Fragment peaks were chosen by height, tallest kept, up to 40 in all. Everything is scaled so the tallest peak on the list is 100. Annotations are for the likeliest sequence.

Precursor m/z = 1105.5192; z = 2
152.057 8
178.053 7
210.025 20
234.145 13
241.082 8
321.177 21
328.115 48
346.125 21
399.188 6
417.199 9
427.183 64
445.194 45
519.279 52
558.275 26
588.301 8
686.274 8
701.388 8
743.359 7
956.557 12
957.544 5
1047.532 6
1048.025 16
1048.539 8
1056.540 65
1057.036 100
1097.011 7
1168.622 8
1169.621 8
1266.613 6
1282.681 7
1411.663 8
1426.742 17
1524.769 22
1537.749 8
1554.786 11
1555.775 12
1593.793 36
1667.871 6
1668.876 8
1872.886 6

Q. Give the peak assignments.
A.
234.145  y2
321.177  y3
519.279  y5
686.274  y6
1266.613  y11
346.125  b3
445.194  b4
558.275  b5
743.359  b7
1524.769  b14
588.301  y6-98
701.388  y7-98
956.557  y9-98
1282.681  y12-98
1426.742  y14-98
1554.786  y15-98
1667.871  y16-98
241.082  b2-18
328.115  b3-18
427.183  b4-18
1593.793  b15-98
417.199  a4
1056.540  parent-98^2
1097.011  parent-17^2
1057.036  parent-98^2 iso1
1555.775  y15-98 iso1
1668.876  y16-98 iso1

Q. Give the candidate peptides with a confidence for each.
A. (ac)-SESVIQGSNPDRVLS(ph)PTSSK
Estimated confidence: very high, 99%
Other candidates: -